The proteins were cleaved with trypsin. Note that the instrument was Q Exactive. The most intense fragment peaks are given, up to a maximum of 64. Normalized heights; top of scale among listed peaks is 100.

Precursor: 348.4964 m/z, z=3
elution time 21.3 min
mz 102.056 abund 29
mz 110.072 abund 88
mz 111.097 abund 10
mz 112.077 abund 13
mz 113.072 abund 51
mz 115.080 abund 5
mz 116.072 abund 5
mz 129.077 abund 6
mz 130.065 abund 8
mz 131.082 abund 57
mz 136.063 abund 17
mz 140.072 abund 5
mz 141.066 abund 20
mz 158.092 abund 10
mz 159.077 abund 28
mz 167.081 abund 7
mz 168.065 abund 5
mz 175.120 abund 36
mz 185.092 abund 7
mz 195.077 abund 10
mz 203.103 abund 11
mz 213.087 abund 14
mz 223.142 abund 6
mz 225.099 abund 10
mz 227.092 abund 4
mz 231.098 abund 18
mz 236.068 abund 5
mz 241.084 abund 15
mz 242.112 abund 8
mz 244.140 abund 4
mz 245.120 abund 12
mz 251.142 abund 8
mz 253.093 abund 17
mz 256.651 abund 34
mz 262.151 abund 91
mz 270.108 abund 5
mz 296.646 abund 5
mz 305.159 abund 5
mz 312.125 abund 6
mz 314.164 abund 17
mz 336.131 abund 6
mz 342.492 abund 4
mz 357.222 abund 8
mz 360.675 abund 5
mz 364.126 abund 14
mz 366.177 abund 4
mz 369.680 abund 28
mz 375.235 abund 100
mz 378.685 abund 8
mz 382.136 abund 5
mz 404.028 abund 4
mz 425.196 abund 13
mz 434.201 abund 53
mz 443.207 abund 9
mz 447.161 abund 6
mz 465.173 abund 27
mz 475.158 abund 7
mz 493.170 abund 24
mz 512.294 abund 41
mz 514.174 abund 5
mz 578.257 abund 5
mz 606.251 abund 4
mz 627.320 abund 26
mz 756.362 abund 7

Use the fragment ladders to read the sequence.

The precursor's neutral mass is 1042.467 Da, given m/z 348.4964 and charge 3+.

The y-ion series, read from the C-terminus, with a start of 19.018 (water plus a proton):
y1 175.120: +156.102 = R
y2 262.151: +87.031 = S
y3 375.235: +113.084 = L/I
y4 512.294: +137.059 = H
y5 627.320: +115.026 = D
y6 756.362: +129.042 = E
Spacing between the final y ion and MH+: 287.11 = a gap, perhaps T + W

Combined: <287.11>EDHLSR. These steps give only the mass of each gap. L = Leu or Ile.

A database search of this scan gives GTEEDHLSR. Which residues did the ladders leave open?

287.11 = GTE (calculated 287.112)
Peptide mass: 1042.468 Da (calculated).

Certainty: 99%
Annotated peaks:
102.056 imm(E)
110.072 imm(H)
131.082 a2
141.066 b2-H2O
158.092 y1-NH3
159.077 b2
175.120 y1
203.103 TE-CO internal
213.087 TE-H2O internal
225.099 DH-CO internal
231.098 TE internal
244.140 y2-H2O
253.093 DH internal
256.651 y4²⁺
262.151 y2
270.108 b3-H2O
305.159 y5-H2O²⁺
314.164 y5²⁺
342.492 precursor-H2O³⁺
357.222 y3-H2O
364.126 EDH-H2O internal
366.177 DHL internal
369.680 y6-H2O²⁺
375.235 y3
378.685 y6²⁺
382.136 EDH internal
434.201 y7-H2O²⁺
443.207 y7²⁺
512.294 y4
514.174 b5-H2O
627.320 y5
756.362 y6